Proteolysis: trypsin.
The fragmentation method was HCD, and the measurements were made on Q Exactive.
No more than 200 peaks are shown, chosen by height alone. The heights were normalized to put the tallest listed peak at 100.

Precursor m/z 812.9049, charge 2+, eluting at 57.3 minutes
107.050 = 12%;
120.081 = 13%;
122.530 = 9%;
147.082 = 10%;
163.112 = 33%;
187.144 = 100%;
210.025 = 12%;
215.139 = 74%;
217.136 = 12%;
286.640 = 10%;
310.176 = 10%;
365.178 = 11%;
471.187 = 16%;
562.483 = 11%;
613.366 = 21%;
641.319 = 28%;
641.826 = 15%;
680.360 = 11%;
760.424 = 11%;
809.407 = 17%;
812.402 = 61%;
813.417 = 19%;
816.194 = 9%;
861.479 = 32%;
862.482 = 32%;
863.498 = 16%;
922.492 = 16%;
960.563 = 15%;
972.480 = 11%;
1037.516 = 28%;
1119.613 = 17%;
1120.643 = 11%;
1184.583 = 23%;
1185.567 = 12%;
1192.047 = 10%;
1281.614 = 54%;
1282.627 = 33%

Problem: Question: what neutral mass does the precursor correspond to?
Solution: Taking the proton mass 1.00728 off the m/z and then multiplying by 2 gives 1623.795 Da.

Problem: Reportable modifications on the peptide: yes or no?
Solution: No, none.

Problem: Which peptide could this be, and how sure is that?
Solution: TLEPFDLEEQLYK
P(correct): 0.90

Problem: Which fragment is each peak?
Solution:
imm. F	120.081
a2	187.144
b2	215.139
y2	310.176
y10++	641.319
y10++ M+1	641.826
y5	680.360
y6	809.407
y7	922.492
y8	1037.516
y9	1184.583

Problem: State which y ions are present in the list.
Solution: y2, y5, y6, y7, y8, y9 and y10.

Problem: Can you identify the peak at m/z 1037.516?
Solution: The signal at m/z 1037.516 is annotated y8: the last 8 residues (DLEEQLYK), charge 1+.

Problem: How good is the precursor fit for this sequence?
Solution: The theoretical m/z is 812.9089, which gives an error of -4.9 ppm.

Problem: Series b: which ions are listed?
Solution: b2.